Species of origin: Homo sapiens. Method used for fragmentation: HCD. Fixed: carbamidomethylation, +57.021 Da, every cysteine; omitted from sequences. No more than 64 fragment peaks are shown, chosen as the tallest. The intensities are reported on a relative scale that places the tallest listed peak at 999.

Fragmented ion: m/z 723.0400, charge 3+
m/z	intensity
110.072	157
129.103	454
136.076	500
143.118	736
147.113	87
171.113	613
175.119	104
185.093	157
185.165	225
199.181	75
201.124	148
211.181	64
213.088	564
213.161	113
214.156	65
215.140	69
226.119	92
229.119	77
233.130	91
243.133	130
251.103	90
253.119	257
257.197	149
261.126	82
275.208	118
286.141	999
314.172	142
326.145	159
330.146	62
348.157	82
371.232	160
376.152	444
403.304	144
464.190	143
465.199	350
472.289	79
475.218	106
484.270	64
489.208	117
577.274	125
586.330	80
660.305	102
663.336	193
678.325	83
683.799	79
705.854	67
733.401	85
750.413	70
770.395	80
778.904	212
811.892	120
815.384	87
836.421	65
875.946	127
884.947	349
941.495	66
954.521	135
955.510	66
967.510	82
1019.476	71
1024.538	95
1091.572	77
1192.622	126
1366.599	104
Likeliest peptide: GLDLPDGGHLTHGFMTDKKK - almost certain
Theoretical neutral mass: 2166.0892 Da
Share of listed intensity explained: 46%
Taxon: Homo sapiens
Measured neutral mass: 2166.098 Da
Residues whose order the peaks leave open: G1-L2, G7-L10, G13-F14, M15-D17
Assignments: 147.11 = y1 +K, 275.21 = y2 +K, 403.30 = y3 +K, 750.41 = y6 +MTD, 954.52 = y8 +GF, 1091.57 = y9 +H, 1192.62 = y10 +T, 778.90 = y14++, 836.42 = y15++ +D, 884.95 = y16++ +P, 941.50 = y17++ +L, 171.11 = b2 +GL, 286.14 = b3 +D, 129.10 = y1-H2O, 257.20 = y2-H2O, 733.40 = y6-NH3, 770.40 = y14-NH3++, 875.95 = y16-H2O++, 143.12 = a2, 464.19 = int. PDGGH, 577.27 = int. PDGGHL, 110.07 = imm. H